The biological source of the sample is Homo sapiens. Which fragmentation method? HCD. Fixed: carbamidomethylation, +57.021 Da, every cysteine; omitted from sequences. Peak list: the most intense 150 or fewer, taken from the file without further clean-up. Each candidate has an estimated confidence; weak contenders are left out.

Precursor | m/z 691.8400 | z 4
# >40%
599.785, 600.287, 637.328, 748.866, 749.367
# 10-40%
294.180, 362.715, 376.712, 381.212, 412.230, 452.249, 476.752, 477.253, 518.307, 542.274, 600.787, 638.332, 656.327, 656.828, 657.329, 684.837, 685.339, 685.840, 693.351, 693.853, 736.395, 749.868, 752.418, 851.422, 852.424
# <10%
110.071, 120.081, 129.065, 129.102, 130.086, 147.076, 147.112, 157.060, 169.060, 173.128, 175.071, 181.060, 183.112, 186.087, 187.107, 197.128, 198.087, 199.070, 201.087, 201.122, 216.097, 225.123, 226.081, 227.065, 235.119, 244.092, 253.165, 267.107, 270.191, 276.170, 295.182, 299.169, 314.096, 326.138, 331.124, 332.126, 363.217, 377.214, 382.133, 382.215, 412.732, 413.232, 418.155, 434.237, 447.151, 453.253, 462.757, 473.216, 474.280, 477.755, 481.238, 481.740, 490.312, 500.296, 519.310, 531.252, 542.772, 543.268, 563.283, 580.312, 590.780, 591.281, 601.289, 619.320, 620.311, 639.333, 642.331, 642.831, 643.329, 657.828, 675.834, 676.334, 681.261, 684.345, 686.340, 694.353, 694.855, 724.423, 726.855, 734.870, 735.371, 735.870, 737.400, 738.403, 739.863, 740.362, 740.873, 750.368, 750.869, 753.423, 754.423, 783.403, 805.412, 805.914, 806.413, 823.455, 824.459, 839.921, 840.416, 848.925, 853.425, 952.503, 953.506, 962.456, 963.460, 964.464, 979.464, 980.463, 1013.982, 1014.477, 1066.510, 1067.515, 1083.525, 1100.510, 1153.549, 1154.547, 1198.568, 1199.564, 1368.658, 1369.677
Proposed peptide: VRFTPHAEM(+15.99)DLGQLSSQDVGQASFK
Assignment confidence: 90%
Modifications: oxidation on M9
Chemical formula: C119H186N34O40S
Monoisotopic mass: 2763.3286 Da
Mass error: +0.8 ppm
Matched intensity: 26%
Bond coverage: 11 of 24
Protein: tRNA (adenine(37)-N6)-methyltransferase (TRMO, Q9BU70)
Protein positions: 339-363
Order not shown by the fragments: V1-F3, T4-L14, S16-Q17
Identified fragments:
| m/z | ion |
|---|---|
| 147.112 | y1 |
| 294.180 | y2 |
| 381.212 | y3 |
| 452.249 | y4 |
| 580.312 | y5 |
| 637.328 | y6 |
| 736.395 | y7 |
| 851.422 | y8 |
| 1066.510 | y10 |
| 1153.549 | y11 |
| 591.281 | y22^4+ |
| 129.102 | y1-H2O |
| 130.086 | y1-NH3 |
| 276.170 | y2-H2O |
| 434.237 | y4-H2O |
| 563.283 | y5-NH3 |
| 619.320 | y6-H2O |
| 962.456 | y9-NH3 |
| 481.238 | y9-H2O^2+ |
| 120.081 | b2-NH3^2+ |
| 675.834 | precursor-CH4SO^4+ |
| 299.169 | int LGQ |
| 331.124 | int SQD |
| 418.155 | int SSQD |
| 110.071 | imm(H) |
| 295.182 | y2 M+1 |
| 332.126 | int SQD M+1 |
| 382.215 | y3 M+1 |
| 453.253 | y4 M+1 |
| 481.740 | y9-H2O^2+ M+1 |
| 638.332 | y6 M+1 |
| 639.333 | y6 M+2 |
| 737.400 | y7 M+1 |
| 738.403 | y7 M+2 |
| 852.424 | y8 M+1 |
| 853.425 | y8 M+2 |
| 963.460 | y9-NH3 M+1 |
| 964.464 | y9-NH3 M+2 |
| 1067.515 | y10 M+1 |
| 1154.547 | y11 M+1 |